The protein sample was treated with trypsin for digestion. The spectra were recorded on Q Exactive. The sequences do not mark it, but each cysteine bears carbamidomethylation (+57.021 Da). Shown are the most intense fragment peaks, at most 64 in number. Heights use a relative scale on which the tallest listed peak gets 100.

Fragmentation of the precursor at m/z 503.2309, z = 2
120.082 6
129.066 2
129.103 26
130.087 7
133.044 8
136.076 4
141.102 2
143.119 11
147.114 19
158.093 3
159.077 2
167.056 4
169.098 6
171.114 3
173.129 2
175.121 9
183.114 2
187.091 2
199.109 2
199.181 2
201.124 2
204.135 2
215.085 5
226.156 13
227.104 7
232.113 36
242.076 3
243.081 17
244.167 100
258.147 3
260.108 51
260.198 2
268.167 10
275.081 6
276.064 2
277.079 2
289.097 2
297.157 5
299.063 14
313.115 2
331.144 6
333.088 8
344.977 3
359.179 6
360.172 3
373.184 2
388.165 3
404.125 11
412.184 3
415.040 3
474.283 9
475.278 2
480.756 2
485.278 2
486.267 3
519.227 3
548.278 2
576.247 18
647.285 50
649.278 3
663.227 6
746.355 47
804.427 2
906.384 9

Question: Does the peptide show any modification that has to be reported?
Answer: Nope.

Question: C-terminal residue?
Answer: Lysine, K.

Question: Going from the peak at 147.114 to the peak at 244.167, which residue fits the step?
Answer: The gap comes to 97.053. The residue that fits is proline (P), residue mass 97.053.

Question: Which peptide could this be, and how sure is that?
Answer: VCVAGCDPK (0.99)

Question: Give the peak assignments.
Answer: 244.167 is y2 | 260.108 is b2 | 647.285 is y6 | 746.355 is y7 | 232.113 is a2 | 129.103 is y1-H2O | 147.114 is y1 | 576.247 is y5 | 226.156 is y2-H2O | 404.125 is int AGCD | 143.119 is int VA-CO | 906.384 is y8 | 133.044 is immonium C(cam) | 333.088 is int GCD | 130.087 is y1-NH3 | 359.179 is b3 | 331.144 is int CVA | 388.165 is int CVAG | 171.114 is int VA | 519.227 is y4 | 129.066 is int AG | 276.064 is int CD | 289.097 is int AGC

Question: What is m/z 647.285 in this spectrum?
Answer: The ion at m/z 647.285 is y6, corresponding to the last 6 residues (AGCDPK), charge 1+.

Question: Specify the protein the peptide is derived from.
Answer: Alpha/beta-Hydrolases superfamily protein (MAB16.20, F4K2Y3), residues 287 to 295 (shared; other genes: 4).